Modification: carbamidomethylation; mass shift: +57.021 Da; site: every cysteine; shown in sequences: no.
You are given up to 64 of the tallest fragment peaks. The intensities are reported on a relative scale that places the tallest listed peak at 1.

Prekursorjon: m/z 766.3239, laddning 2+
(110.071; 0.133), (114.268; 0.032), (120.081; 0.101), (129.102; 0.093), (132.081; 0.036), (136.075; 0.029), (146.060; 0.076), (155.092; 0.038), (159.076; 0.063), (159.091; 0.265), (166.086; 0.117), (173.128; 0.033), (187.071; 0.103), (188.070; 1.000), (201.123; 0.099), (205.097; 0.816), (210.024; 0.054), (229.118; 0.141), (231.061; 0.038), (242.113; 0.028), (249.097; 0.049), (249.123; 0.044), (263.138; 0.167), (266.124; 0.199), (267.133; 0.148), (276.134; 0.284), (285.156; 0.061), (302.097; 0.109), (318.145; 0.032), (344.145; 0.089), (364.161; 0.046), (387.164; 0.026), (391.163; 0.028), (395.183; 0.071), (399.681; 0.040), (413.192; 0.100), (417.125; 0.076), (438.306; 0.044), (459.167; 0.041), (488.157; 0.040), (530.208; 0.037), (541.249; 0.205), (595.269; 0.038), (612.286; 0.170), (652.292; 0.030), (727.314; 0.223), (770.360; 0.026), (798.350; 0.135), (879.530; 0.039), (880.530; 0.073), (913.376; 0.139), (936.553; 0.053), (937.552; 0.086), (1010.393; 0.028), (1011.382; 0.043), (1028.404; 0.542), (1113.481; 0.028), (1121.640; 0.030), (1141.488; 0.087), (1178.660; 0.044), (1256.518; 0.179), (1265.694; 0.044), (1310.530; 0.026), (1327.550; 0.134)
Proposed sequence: HQFQADADDIDAW (0.99)
Modifications: none
Chemical formula: C67H90N18O24
Calculated mass: 1530.6375 Da
Error: -2.8 ppm
Share of listed intensity explained: 65%
Cleavages seen: 11 of 12
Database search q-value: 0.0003
Neutral mass: 1530.633 Da
Order not shown by the fragments: H1-Q2
Assigned peaks:
mz,ion
110.071,imm(H)
120.081,imm(F)
159.076,int. AD-CO
159.091,imm(W)
187.071,int. AD
201.123,int. DI-CO
205.097,y(1)
229.118,int. DI
231.061,int. DD
249.097,b(2)-NH3
266.124,b(2)
276.134,y(2)
302.097,int. DAD
344.145,int. DDI
364.161,b(6)(2+)
391.163,y(3)
395.183,b(3)-H2O
399.681,b(7)(2+)
413.192,b(3)
417.125,int. DADD
459.167,int. DDID
541.249,b(4)
612.286,b(5)
727.314,b(6)
770.360,a(7)
798.350,b(7)
913.376,b(8)
1010.393,b(9)-H2O
1011.382,b(9)-NH3
1028.404,b(9)
1141.488,b(10)
1256.518,b(11)
1310.530,b(12)-NH3
1327.550,b(12)

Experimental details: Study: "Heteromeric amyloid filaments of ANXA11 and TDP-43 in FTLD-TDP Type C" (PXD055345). Derived from Homo sapiens. Sarkosyl-insoluble filaments were extracted from cortex of individuals with FTLD-TDP Type C and analysed by chymotryptic peptide mass spectrometry. The aim was to identify the proteins that make up the filaments, including ANXA11 together with TDP-43. Runs are STAGE-tip peptide fractions from two individuals. Conditions of this sample: material: prefrontal cortex, sarkosyl-insoluble filament extract; clinical group: FTLD-TDP type C; extract: sarkosyl-insoluble, chymotrypsin digest; fraction: 1. Proteolytic enzyme: chymotrypsin. Fragment spectra were generated by HCD and measured on Q Exactive Plus.